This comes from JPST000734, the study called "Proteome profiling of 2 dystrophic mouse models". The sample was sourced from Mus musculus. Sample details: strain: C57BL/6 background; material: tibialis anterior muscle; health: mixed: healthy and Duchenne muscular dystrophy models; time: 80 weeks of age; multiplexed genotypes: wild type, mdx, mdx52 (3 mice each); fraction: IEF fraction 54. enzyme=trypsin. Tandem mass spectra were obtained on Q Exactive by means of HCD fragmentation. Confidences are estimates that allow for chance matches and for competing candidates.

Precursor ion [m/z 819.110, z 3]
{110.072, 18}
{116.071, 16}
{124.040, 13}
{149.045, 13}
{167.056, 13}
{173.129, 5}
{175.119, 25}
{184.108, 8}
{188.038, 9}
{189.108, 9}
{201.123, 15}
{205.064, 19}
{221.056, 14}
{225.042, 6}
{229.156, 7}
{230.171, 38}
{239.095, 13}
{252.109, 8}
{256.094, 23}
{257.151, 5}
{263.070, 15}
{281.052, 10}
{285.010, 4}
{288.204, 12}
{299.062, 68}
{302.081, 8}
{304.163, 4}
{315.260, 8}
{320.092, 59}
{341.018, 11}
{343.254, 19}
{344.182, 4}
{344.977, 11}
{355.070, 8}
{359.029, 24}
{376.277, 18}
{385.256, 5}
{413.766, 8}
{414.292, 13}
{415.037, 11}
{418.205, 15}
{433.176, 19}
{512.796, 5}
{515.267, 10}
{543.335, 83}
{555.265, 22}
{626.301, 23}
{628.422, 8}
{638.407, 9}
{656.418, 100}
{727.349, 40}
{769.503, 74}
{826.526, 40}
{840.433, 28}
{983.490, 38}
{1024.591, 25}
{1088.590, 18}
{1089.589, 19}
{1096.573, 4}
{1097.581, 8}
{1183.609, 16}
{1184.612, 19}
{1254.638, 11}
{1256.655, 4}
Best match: [TMT6plex]-IAELLGM[Oxidation]DLASLE[Methyl]ITAHNER
Assignment confidence: 90%
Modifications: a TMT 6/10/11-plex tag on the N-terminus, oxidation on M7 and methylation on E13
Elemental formula: C103[13C]4H180N27[15N]O35S
Theoretical neutral mass: 2454.2991 Da
Intensity explained: 71%
Backbone bonds with an ion: 18 of 19
From protein: Ryanodine receptor 1 (Ryr1, E9PZQ0)
Species: Mus musculus
Residues the ladder does not order: M7-D8
Annotation: 110.072 = H immonium, 173.129 = internal SL-28, 175.119 = y1, 201.123 = internal SL, 205.064 = internal GM[Oxidation], 229.156 = internal LE[Methyl]-28, 230.171 = whole tag, 252.109 = internal HN, 257.151 = internal LE[Methyl], 263.070 = internal M[Oxidation]D, 304.163 = y2, 315.260 = a1, 320.092 = internal GM[Oxidation]D, 343.254 = b1, 344.182 = internal SLE[Methyl], 414.292 = b2, 418.205 = y3, 433.176 = internal LGM[Oxidation]D, 543.335 = b3, 555.265 = y4, 626.301 = y5, 628.422 = a4, 638.407 = b4-18, 656.418 = b4, 727.349 = y6, 769.503 = b5, 826.526 = b6, 840.433 = y7, 983.490 = y8, 1024.591 = b8-64, 1088.590 = b8, 1089.589 = b8 iso1, 1096.573 = y9, 1183.609 = y10, 1184.612 = y10 iso1, 1254.638 = y11